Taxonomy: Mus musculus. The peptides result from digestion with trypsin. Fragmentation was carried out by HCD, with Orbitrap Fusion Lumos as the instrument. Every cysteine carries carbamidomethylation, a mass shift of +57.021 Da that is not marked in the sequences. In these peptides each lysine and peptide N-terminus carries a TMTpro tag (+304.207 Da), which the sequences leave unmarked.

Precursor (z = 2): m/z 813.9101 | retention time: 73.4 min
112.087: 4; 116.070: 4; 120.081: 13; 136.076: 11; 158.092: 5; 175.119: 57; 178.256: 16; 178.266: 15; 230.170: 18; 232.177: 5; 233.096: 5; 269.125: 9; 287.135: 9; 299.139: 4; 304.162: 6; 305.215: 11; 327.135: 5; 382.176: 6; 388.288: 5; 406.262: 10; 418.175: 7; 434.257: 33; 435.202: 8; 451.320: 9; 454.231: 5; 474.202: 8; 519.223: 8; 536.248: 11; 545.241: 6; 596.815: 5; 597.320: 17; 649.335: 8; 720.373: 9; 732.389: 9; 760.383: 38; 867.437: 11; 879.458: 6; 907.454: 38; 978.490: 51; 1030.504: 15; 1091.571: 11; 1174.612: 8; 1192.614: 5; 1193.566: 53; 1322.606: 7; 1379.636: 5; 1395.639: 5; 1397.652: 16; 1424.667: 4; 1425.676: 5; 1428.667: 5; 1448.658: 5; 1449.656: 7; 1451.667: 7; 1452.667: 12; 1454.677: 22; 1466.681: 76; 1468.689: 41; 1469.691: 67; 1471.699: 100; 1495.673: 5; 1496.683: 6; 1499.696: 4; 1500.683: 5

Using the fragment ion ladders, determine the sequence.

Precursor: m/z 813.9101; charge: 2+; neutral mass: 1625.806 Da.

y ions in order from the C-terminus, measured from water plus a proton (19.018):
y1 175.119: +156.101 = R
y2 304.162: +129.043 = E
y3 435.202: +131.040 = M
y4 536.248: +101.046 = T
y5 649.335: +113.087 = L/I
y6 720.373: +71.038 = A
y7 867.437: +147.064 = F
y8 1030.504: +163.067 = Y
y9 1193.566: +163.062 = Y
Gap between the last y ion and the whole peptide (MH+): 433.25 = E with the terminal +304.21

The b series goes from the N-terminus, and its starting value is a proton (1.007):
b1 434.257: +433.250 = E with the terminal +304.21
b2 597.320: +163.063 = Y
b3 760.383: +163.063 = Y
b4 907.454: +147.071 = F
b5 978.490: +71.036 = A
b6 1091.571: +113.081 = L/I
b7 1192.614: +101.043 = T
Last b ion to MH+ minus water: 416.19 = an open gap

The match is EYYFAITMER (calculated mass 1625.808 Da). Note that the steps do not separate L from I.

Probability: 99%
Identified fragments:
112.087,immonium R-17
120.081,immonium F
136.076,immonium Y
158.092,y1-17
175.119,y1
233.096,int TM
287.135,y2-17
299.139,int YY-28
304.162,y2
305.215,tag ion
327.135,int YY
382.176,int YFA
406.262,a1
418.175,y3-17
434.257,b1
435.202,y3
474.202,int YYF
519.223,y4-17
536.248,y4
545.241,int YYFA
597.320,b2
649.335,y5
720.373,y6
732.389,a3
760.383,b3
867.437,y7
879.458,a4
907.454,b4
978.490,b5
1030.504,y8
1091.571,b6
1174.612,b7-18
1192.614,b7
1193.566,y9